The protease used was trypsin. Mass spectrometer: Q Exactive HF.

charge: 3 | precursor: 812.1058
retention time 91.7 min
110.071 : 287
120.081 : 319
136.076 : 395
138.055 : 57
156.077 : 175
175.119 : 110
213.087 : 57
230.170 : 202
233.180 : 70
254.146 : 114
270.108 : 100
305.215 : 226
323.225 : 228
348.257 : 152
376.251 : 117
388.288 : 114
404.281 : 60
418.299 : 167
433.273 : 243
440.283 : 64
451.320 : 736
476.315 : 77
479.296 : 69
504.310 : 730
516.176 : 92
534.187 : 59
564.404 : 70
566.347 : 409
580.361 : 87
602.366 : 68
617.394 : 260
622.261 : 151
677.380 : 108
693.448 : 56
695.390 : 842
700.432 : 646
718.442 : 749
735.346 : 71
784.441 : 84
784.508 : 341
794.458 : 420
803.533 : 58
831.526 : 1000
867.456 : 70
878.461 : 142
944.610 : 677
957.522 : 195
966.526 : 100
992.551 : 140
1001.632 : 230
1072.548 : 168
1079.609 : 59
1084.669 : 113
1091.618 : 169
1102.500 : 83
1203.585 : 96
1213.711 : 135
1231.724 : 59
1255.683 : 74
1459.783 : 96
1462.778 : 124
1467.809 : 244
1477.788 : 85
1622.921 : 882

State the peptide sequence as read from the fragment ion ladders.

Precursor m/z = 812.1058, charge = 3+, neutral mass = 2433.296 Da.

y series (read from the C-terminus; start 19.018, water plus a proton):
y1 451.320: +432.302 = K(+304.21)
y2 566.347: +115.027 = D
y3 695.390: +129.043 = E
y4 794.458: +99.068 = V
y5 957.522: +163.064 = Y
y6 1072.548: +115.026 = D
y7 1203.585: +131.037 = M
Remaining mass between the last y ion and MH+: 1230.72 = a stretch of undetermined residues

b series, N-terminal residue first, counted from a proton (1.007):
b1 376.251: +375.244 = A with the terminal +304.21
b2 504.310: +128.059 = Q
b3 617.394: +113.084 = L/I
b4 718.442: +101.048 = T
b5 831.526: +113.084 = L/I
b6 944.610: +113.084 = L/I
b7 1001.632: +57.022 = G
b9 1231.724: +230.092 = a gap, perhaps E + T, or M + V
b11 1477.788: +246.064 = a gap, perhaps D + M

The steps fix [+304.2071]-AQLTLLG[gap 230.092]MDYVEDK[+304.2071], where a mass stands for residues that they leave open. I and L are not distinguished.

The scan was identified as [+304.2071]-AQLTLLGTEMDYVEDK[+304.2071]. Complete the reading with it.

230.092 Da is TE, whose residues add up to 230.090.
Calculated mass 2433.296 Da; observed 2433.296 Da.

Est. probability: 99%
Peaks accounted for: 136.076 is imm(Y), 305.215 is intact tag, 348.257 is a1, 376.251 is b1, 451.320 is y1, 476.315 is a2, 504.310 is b2, 566.347 is y2, 617.394 is b3, 677.380 is y3-H2O, 695.390 is y3, 700.432 is b4-H2O, 718.442 is b4, 794.458 is y4, 803.533 is a5, 831.526 is b5, 944.610 is b6, 957.522 is y5, 1001.632 is b7, 1072.548 is y6, 1084.669 is b8-H2O, 1203.585 is y7, 1213.711 is b9-H2O, 1231.724 is b9, 1459.783 is b11-H2O, 1477.788 is b11